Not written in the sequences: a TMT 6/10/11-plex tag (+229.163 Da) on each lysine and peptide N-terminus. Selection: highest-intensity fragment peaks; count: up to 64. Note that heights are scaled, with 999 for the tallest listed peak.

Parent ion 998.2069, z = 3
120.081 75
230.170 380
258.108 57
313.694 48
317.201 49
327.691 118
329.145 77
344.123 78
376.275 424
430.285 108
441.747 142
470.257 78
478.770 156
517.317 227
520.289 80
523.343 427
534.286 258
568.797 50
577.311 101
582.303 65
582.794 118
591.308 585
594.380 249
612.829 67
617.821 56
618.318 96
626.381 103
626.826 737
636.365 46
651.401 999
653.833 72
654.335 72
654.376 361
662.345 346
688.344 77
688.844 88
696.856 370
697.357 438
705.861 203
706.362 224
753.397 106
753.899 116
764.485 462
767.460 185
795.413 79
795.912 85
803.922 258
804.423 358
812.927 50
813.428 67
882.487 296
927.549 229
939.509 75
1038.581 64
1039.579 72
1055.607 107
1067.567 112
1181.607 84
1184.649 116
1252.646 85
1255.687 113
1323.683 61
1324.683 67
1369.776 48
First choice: SLSHLDGQNAASLTLAEQYIGAFK
Match confidence: very strong, 99%
PTMs: only the fixed ones | Molecular formula: C128[13C]8H216N32[15N]2O41 | Calculated monoisotopic mass: 2991.6071 Da | Mass error: -2.8 ppm | Share of listed intensity explained: 92% | Backbone bonds with an ion: 22 of 23 | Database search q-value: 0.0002 | Taxon: Drosophila melanogaster | Residues the ladder does not order: L13-T14
Peak identities:
120.081 → imm(F)
230.170 → tag ion
258.108 → int(EQ)
317.201 → b1
327.691 → b4 2+
329.145 → int(AEQ)
376.275 → y1
430.285 → b2
441.747 → b6 2+
470.257 → b7 2+
517.317 → b3
523.343 → y2
534.286 → b8 2+
582.303 → b9-H2O 2+
582.794 → b9-NH3 2+
591.308 → b9 2+
594.380 → y3
617.821 → b10-H2O 2+
618.318 → b10-NH3 2+
626.381 → a4
626.826 → b10 2+
636.365 → b4-H2O
651.401 → y4
653.833 → b11-NH3 2+
654.335 → b11-NH3 2+ isotope
654.376 → b4
662.345 → b11 2+
696.856 → b12-H2O 2+
697.357 → b12-H2O 2+ isotope
705.861 → b12 2+
706.362 → b12 2+ isotope
753.397 → b13-H2O 2+
753.899 → b13-H2O 2+ isotope
764.485 → y5
767.460 → b5
803.922 → b14-H2O 2+
804.423 → b14-H2O 2+ isotope
812.927 → b14 2+
813.428 → b14 2+ isotope
882.487 → b6
927.549 → y6
939.509 → b7
1038.581 → y7-NH3
1039.579 → y7-NH3 isotope
1055.607 → y7
1067.567 → b8
1181.607 → b9
1184.649 → y8
1252.646 → b10
1255.687 → y9
1323.683 → b11
1324.683 → b11 isotope

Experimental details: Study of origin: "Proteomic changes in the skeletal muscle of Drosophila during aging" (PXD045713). The sample originates from Drosophila melanogaster. Sample conditions: run type: fraction series; strain: w1118; material: thorax (skeletal muscle), male; mixed conditions: age 1 week and 8 weeks; fraction: 1. The peptides result from digestion with trypsin. Data were collected with HCD fragmentation on Orbitrap Fusion.